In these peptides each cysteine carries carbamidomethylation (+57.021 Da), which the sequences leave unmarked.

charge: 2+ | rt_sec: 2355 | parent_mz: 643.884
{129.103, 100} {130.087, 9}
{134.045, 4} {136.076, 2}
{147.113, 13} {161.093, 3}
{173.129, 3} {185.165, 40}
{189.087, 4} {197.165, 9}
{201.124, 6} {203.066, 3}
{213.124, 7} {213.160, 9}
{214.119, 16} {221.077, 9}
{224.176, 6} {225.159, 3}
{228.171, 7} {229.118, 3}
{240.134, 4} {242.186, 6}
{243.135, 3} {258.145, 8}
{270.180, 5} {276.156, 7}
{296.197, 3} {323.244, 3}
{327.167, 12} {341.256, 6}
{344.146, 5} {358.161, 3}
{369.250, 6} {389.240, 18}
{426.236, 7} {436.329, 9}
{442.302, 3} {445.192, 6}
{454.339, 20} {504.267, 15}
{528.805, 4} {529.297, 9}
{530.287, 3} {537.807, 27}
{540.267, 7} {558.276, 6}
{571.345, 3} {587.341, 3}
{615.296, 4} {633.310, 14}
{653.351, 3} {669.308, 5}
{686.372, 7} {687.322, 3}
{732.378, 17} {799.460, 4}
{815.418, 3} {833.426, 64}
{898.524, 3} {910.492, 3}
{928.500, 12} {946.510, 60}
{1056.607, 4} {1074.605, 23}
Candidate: VLKLTVEDLEK
Certainty: 99%
Share of listed intensity explained: 77%
Cleavages seen: 9 of 10
Protein match: Microtubule-associated protein RP/EB family member 1 (MAPRE1, Q15691)
Location: 202-212
Precursor neutral mass: 1285.753 Da
Peak labels:
ion	m/z
y1	147.113
y2	276.156
y3	389.240
y4	504.267
y5	633.310
y6	732.378
y7	833.426
y8	946.510
y9	1074.605
y9(2+)	537.807
b2	213.160
b3	341.256
b4	454.339
b8	898.524
y1-H2O	129.103
y1-NH3	130.087
y2-H2O	258.145
y5-H2O	615.296
y7-H2O	815.418
y8-H2O	928.500
y9-H2O(2+)	528.805
y9-NH3(2+)	529.297
b3-H2O	323.244
b4-H2O	436.329
a2	185.165
internal-TV-CO	173.129
internal-TV	201.124
internal-VE	229.118
internal-LK	242.186
internal-LE	243.135
internal-VED	344.146
internal-EDL	358.161
internal-KLTV	442.302
internal-TVED	445.192

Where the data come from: Sample organism: Homo sapiens. Fragmented by HCD.